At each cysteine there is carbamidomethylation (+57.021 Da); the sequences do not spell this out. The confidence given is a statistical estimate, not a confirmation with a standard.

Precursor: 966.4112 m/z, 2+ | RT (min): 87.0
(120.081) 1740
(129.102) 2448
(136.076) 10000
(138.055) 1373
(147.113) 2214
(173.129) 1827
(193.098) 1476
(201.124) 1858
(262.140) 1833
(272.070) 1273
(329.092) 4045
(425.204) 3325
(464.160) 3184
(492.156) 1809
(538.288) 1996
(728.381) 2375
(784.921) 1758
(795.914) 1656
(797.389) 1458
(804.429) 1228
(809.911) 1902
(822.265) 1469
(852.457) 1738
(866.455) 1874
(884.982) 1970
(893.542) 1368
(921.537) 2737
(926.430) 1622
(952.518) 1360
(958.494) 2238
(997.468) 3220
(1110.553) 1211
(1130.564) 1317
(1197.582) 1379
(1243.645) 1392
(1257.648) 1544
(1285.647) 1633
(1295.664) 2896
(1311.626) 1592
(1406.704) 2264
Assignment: CQ[Ammonia-loss]GYENSLAECVIYDK
Probability correct: 75%
Peak assignments:
129.10	y1-H2O
136.08	Y immonium
147.11	y1
173.13	int(SL-CO)
201.12	int(SL)
262.14	y2
272.07	b2
329.09	b3
425.20	y3
464.16	a4
492.16	b4
538.29	y4
797.39	y6
926.43	y7
997.47	y8
1110.55	y9
1197.58	y10
1311.63	y11

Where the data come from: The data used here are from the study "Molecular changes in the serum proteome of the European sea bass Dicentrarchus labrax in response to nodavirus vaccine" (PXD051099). Species sampled: Dicentrarchus labrax. Sample details: material: blood serum. Enzyme: trypsin. Acquired on Orbitrap Exploris 480.